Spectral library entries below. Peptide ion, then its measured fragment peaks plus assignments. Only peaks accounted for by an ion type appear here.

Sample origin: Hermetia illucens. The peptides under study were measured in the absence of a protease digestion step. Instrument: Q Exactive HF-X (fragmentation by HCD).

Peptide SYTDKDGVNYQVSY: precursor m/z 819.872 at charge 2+
(136.076,75) <Y immonium>;
(159.113,6) <int VS-CO>;
(182.082,43) <y(1)>;
(187.108,21) <int VS>;
(200.139,8) <int QV-CO>;
(223.108,100) <a(2)>;
(228.135,7) <int QV>;
(244.130,6) <int DK>;
(250.120,8) <int NY-CO>;
(251.103,39) <b(2)>;
(269.113,60) <y(2)>;
(278.113,7) <int NY>;
(292.130,20) <int YQ>;
(352.151,7) <b(3)>;
(368.182,6) <y(3)>;
(406.172,12) <int NYQ>;
(478.231,5) <y(4)-H2O>;
(482.213,4) <b(9)-NH3 2+>;
(505.239,4) <int VNYQ>;
(563.247,5) <b(10)-H2O 2+>;
(572.253,11) <b(10) 2+>;
(595.275,6) <b(5)>;
(627.277,7) <b(11)-H2O 2+>;
(677.309,5) <b(12)-NH3 2+>;
(710.301,9) <b(6)>;
(848.380,5) <b(8)-H2O>;
(866.390,16) <b(8)>;
(962.426,4) <b(9)-H2O>;
(963.409,5) <b(9)-NH3>;
(980.433,29) <b(9)>;
(1126.474,4) <b(10)-NH3>;
(1143.501,9) <b(10)>;
(1254.525,5) <b(11)-NH3>;
(1271.556,10) <b(11)>
Certainty: 0.99